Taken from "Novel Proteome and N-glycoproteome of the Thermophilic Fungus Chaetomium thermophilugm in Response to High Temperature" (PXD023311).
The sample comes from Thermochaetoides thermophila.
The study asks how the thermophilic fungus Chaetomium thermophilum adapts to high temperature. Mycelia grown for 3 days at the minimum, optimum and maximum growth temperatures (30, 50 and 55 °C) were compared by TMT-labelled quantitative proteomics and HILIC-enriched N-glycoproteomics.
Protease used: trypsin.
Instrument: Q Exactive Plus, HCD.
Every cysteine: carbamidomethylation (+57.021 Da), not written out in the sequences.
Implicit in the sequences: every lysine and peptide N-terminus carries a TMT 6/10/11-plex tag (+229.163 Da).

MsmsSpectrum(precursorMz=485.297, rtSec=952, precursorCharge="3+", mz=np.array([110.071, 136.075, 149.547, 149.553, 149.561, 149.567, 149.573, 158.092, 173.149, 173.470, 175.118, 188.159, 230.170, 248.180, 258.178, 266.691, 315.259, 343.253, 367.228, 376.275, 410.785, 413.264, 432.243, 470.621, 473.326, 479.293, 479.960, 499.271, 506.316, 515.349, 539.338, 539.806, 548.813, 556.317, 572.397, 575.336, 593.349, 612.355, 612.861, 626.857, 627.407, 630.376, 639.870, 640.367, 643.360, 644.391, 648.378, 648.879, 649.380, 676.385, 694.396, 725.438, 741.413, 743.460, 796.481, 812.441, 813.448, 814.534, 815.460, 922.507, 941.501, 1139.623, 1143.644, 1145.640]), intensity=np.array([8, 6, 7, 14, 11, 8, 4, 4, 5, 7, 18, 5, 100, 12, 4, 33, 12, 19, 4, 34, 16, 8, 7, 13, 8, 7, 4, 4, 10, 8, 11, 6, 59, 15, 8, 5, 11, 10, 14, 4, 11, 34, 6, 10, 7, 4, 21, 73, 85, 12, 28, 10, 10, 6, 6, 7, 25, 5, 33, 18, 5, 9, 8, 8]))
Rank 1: IYSTIDRK, very strong
Explained intensity: 37%
Backbone bonds with an ion: 6 of 7
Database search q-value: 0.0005
Species: Chaetomium thermophilum
Residues whose order the peaks leave open: I5-D6
Peak annotations: imm(Y) 136.08, intact tag 230.17, y2-NH3^2 258.18, y2^2 266.69, a1 315.26, b1 343.25, y1 376.28, p-H2O^3 479.29, b2 506.32, y2-NH3 515.35, b7^2 539.81, y7^2 556.32, b3-H2O 575.34, b3 593.35, y3-NH3 630.38, b4-H2O 676.39, b4 694.40, y4-NH3 743.46, b6 922.51